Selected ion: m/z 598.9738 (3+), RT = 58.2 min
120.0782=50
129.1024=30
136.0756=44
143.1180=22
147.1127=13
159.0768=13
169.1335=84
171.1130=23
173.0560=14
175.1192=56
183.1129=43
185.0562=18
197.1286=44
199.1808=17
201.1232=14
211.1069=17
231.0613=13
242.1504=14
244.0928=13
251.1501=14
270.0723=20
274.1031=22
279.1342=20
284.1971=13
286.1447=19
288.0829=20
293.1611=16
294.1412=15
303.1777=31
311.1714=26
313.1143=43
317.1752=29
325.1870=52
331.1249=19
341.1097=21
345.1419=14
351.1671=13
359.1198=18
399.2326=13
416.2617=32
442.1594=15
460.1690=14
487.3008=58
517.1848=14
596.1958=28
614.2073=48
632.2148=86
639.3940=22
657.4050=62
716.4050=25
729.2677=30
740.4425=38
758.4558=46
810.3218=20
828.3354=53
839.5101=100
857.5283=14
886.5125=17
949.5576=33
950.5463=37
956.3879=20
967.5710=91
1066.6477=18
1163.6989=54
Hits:
- DDGATGDPVQVT[Dehydrated]GLALGAR (strong)
Modifications: dehydration on T12 | Calculated monoisotopic mass: 1793.8908 Da | Precursor mass error: +4.9 ppm | Explained intensity: 73% | Bond coverage: 15 of 18 | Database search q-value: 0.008 | Organism: Candidatus Methylomirabilis | Neutral mass: 1793.900 Da
Fragment assignments:
m/z 143.1180: internal GL-CO
m/z 159.0768: internal TG
m/z 169.1335: internal PV-CO
m/z 171.1130: internal GL
m/z 173.0560: internal DG
m/z 175.1192: y1
m/z 183.1129: internal VT[Dehydrated]
m/z 197.1286: internal PV
m/z 231.0613: b2
m/z 242.1504: internal GLA
m/z 244.0928: internal DGA
m/z 270.0723: b3-H2O
m/z 274.1031: internal TGD
m/z 288.0829: b3
m/z 293.1611: internal QVT[Dehydrated]-H2O
m/z 303.1777: y3
m/z 311.1714: internal QVT[Dehydrated]
m/z 325.1870: internal PVQ
m/z 331.1249: a4
m/z 341.1097: b4-H2O
m/z 345.1419: internal DGAT
m/z 359.1198: b4
m/z 399.2326: y4-NH3
m/z 416.2617: y4
m/z 442.1594: b5-H2O
m/z 460.1690: b5
m/z 487.3008: y5
m/z 517.1848: b6
m/z 614.2073: b7-H2O
m/z 632.2148: b7
m/z 657.4050: y7
m/z 729.2677: b8
m/z 740.4425: y8
m/z 810.3218: b9-H2O
m/z 828.3354: b9
m/z 839.5101: y9
m/z 949.5576: y10-H2O
m/z 950.5463: y10-NH3
m/z 956.3879: b10
m/z 967.5710: y10
m/z 1066.6477: y11
m/z 1163.6989: y12

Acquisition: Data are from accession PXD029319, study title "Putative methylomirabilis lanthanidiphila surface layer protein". The sample is from Candidatus Methylomirabilis lanthanidiphila. Sample details: material: enriched S-layer patches from bioreactor enrichment culture; medium: nitrite mineral medium with methane; extract: S-layer enrichment (SDS boiling, ultracentrifugation). The proteins had been digested by trypsin. Measured on Q Exactive.